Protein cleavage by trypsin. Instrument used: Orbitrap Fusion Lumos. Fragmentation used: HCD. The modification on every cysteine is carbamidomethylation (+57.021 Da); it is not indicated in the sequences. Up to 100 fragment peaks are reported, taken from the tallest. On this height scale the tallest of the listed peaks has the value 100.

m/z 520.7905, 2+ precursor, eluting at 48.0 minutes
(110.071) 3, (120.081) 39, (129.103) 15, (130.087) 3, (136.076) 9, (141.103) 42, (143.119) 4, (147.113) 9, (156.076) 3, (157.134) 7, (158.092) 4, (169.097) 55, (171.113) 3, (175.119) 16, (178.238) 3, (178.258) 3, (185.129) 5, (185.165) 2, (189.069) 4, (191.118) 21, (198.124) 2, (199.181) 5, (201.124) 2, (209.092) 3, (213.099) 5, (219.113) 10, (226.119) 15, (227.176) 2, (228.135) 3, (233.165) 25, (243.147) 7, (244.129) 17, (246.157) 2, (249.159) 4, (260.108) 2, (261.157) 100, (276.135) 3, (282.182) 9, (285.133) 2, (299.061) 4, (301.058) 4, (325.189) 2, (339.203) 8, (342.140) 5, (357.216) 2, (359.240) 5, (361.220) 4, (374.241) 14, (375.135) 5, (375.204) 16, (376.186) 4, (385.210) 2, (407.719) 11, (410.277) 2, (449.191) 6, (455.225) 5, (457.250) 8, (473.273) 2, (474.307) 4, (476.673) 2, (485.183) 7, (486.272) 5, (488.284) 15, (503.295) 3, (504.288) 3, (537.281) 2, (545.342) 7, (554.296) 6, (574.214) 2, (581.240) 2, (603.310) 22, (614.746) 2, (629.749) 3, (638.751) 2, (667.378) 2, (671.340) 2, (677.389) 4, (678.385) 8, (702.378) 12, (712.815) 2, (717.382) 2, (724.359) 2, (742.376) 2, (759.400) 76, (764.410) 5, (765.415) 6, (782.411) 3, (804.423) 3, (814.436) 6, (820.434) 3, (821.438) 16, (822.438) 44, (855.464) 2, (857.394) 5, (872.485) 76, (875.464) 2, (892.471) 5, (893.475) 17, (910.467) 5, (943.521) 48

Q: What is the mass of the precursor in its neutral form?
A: Neutral mass = 2 × (m/z − 1.00728) = 1039.566 Da.

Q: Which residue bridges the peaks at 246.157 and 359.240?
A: That is a gap of 113.083, so it matches leucine or isoleucine (L/I) (residue mass 113.084).

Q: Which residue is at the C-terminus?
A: R, arginine.

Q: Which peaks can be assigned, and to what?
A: y1 +R 175.119 | y2 +A 246.157 | y3 +L 359.240 | y4 +E 488.284 | y5 +D 603.310 | y6 +V 702.378 | y7 +G 759.400 | y8 +L 872.485 | y9 +A 943.521 | b2 +PA 169.097 | b3 +L 282.182 | b4 +G 339.203 | y1-NH3 158.092 | y7-NH3 742.376 | y8-NH3 855.464 | a2 141.103 | internal-LGVD 385.210

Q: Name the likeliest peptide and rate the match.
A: PALGVDELAR
Confidence: 99%
Could also be: nothing close